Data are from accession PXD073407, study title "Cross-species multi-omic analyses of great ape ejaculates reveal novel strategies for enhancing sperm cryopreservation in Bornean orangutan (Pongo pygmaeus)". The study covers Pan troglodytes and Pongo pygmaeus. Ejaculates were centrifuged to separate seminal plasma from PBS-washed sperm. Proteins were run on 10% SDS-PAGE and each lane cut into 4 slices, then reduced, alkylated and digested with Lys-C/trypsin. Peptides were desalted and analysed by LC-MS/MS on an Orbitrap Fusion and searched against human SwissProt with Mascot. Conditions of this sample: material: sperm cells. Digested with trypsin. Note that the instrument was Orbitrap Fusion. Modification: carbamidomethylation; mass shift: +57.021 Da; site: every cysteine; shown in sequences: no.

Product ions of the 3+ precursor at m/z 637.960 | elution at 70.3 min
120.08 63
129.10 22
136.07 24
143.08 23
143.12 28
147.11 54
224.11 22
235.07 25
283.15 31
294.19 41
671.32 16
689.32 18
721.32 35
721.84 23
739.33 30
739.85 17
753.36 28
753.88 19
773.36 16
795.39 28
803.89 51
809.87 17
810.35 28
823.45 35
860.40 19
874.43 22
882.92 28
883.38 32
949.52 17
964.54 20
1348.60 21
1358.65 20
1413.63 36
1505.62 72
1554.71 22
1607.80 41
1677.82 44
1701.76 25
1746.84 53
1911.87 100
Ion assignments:
  147.11 y1 +K
  1358.65 y12
  753.36 y13++ +F
  803.89 y14++ +T
  1677.82 y15 +A
  882.92 y16++ +S
  235.07 b2 +M[Oxidation]S
  1505.62 b14
  671.32 y12-NH3++
  1746.84 y16-H2O
  1554.71 b15-CH4SO
  1701.76 b16-CH4SO
  1911.87 precursor
  120.08 imm(F)
Match: M[Oxidation]SATFIGNSTAIQELFK, carrying a calcium ion in place of two protons (+37.947 Da) at an undetermined site [fairly high, 90%]
Precursor neutral mass: 1910.858 Da